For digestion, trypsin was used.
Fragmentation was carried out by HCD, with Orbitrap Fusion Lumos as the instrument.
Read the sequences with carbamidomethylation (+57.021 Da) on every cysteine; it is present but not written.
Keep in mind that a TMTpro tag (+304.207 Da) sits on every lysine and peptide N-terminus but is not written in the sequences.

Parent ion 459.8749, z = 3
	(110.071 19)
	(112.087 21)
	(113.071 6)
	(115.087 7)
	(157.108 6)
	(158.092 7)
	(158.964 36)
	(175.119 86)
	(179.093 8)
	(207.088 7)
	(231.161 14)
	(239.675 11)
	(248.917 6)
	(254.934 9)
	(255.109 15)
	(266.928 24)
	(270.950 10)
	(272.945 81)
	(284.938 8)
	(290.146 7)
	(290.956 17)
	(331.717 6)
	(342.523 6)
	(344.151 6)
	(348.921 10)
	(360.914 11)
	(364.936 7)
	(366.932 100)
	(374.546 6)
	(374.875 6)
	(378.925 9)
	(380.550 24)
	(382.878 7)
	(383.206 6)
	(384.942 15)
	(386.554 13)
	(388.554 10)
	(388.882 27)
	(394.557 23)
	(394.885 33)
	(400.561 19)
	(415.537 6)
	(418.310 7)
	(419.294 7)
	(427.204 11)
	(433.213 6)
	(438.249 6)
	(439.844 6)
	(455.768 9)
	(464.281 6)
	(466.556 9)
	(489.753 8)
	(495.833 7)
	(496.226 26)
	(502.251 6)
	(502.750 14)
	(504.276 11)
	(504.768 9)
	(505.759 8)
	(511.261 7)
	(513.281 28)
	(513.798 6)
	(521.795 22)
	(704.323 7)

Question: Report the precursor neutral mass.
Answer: The m/z less the proton mass (1.00728), all multiplied by 3, is 1376.603 Da.

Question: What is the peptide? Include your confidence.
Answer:
1. RS(ph)RS(ph)HDR, probability 99%

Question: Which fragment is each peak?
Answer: 175.119 = y1; 290.146 = y2; 427.204 = y3; 231.161 = b1²⁺; 157.108 = y1-H2O; 158.092 = y1-NH3; 496.226 = y4-H3PO4; 110.071 = imm. H; 112.087 = imm. R-NH3